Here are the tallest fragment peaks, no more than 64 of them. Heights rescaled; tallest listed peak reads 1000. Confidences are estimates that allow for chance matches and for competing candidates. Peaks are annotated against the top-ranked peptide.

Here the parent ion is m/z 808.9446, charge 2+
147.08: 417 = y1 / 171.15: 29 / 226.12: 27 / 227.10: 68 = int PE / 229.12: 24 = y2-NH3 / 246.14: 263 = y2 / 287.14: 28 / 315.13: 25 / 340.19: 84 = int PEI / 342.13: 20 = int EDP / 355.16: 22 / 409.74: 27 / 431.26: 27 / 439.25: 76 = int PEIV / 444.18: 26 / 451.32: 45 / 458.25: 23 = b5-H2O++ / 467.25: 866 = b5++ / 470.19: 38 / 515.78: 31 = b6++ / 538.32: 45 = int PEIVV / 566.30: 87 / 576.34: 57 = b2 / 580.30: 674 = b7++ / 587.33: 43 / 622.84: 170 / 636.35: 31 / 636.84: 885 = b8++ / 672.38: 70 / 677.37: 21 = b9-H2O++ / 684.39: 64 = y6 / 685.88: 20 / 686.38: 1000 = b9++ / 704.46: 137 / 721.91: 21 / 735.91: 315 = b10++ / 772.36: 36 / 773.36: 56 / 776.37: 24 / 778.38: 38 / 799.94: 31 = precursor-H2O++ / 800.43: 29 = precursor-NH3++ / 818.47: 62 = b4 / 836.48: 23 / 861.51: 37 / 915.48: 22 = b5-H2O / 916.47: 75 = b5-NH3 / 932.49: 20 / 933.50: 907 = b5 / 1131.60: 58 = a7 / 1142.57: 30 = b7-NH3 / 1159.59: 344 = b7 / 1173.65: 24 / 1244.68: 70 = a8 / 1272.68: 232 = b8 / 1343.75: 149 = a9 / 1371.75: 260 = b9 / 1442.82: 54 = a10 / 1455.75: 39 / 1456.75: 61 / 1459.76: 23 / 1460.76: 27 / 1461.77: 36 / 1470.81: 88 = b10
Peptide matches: {"[+304.2071]-RDIEDPEIVVQ": 0.99}
Modifications: a TMTpro tag on the N-terminus; Precursor mass error: +0.3 ppm; Share of listed intensity explained: 85%; Backbone bonds with an ion: 8 of 10; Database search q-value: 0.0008; From protein: Pyridoxal kinase (Pdxk, Q8K183); Position in protein: 298-308; Species: Mus musculus; Measured neutral mass: 1615.875 Da; Peptide ends: one end was not made by the enzyme

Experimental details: The material is from Mus musculus. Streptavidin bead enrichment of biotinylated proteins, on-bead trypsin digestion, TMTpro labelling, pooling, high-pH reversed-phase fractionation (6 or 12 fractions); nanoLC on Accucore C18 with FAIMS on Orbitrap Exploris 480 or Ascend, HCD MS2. The peptides come from proteins digested with trypsin. Fragmentation technique: HCD.